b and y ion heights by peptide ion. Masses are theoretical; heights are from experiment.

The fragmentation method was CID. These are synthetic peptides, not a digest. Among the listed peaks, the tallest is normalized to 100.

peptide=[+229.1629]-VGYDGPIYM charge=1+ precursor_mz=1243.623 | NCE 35
386.260	3	b_2
549.323	7	b_3
664.350	100	b_4
721.372	10	b_5
818.425	5	b_6
915.392	2	y_8
931.509	27	b_7
1094.572	37	b_8

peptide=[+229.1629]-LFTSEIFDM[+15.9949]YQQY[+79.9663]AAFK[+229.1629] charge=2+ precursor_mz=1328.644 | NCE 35
376.276	5	y_1
490.323	9	b_2
523.344	14	y_2
591.370	8	b_3
594.381	12	y_3
665.418	11	y_4
678.402	8	b_4
807.445	38	b_5
908.448	12	y_5
920.529	41	b_6
1036.507	3	y_6
1067.597	29	b_7
1083.986	2	y_15++
1157.521	3	y_16++
1164.565	10	y_7
1182.624	100	b_8
1329.660	2	b_9
1474.664	37	y_9
1492.723	10	b_10
1589.691	14	y_10
1620.782	9	b_11
1736.759	17	y_11
1748.840	6	b_12
1849.843	7	y_12
1978.886	1	y_13
1991.870	3	b_13

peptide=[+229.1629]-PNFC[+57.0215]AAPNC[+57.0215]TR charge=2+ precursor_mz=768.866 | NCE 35
276.167	2	y_2
436.197	4	y_3
441.266	10	b_2
475.203	1	y_8++
550.240	2	y_4
588.334	15	b_3
647.293	44	y_5
718.330	20	y_6
748.365	24	b_4
789.367	15	y_7
819.402	30	b_5
890.439	100	b_6
949.398	26	y_8
987.492	1	b_7
1096.466	14	y_9
1101.535	11	b_8
1210.509	8	y_10
1261.566	5	b_9
1362.613	15	b_10

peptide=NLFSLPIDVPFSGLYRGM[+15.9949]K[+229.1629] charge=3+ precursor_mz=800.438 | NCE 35
375.203	3	b_3
376.276	2	y_1
462.235	1	b_4
575.319	5	b_5
700.882	5	y_10++
736.434	1	y_4
750.416	4	y_11++
785.456	5	b_7
807.929	2	y_12++
864.471	1	y_13++
912.998	100	y_14++
969.540	6	y_15++
1013.056	15	y_16++
1086.590	10	y_17++

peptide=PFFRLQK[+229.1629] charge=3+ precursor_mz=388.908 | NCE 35
245.128	6	b_2
376.276	2	y_1
460.798	100	y_5++
504.334	1	y_2
534.332	87	y_6++

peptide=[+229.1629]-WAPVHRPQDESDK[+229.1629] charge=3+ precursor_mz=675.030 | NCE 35
376.276	47	y_1
410.737	2	b_5++
411.706	2	y_5++
416.250	23	b_1
487.287	26	b_2
488.788	18	b_6++
491.303	3	y_2
524.261	5	y_7++
578.335	13	y_3
584.339	3	b_3
601.343	5	b_8++
602.312	7	y_8++
658.857	100	b_9++
683.408	15	b_4
707.377	42	y_4
720.376	2	y_10++
723.378	12	b_10++
766.894	1	b_11++
768.902	72	y_11++
804.421	53	y_12++
820.467	10	b_5
822.404	9	y_5
824.407	80	b_12++
950.463	1	y_6
976.568	2	b_6
1047.516	23	y_7

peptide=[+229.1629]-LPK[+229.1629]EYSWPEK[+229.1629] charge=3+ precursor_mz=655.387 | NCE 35
301.689	3	y_3++
343.254	15	b_1
376.276	11	y_1
399.286	2	b_3++
463.807	22	b_4++
505.318	4	y_2
545.339	17	b_5++
584.298	3	y_7++
588.855	30	b_6++
602.371	56	y_3
681.895	30	b_7++
730.421	1	b_8++
762.927	2	y_8++
788.450	9	y_4
794.942	8	b_9++
811.453	100	y_9++
875.482	7	y_5
926.608	1	b_4
1038.546	6	y_6
1176.703	2	b_6
1362.782	1	b_7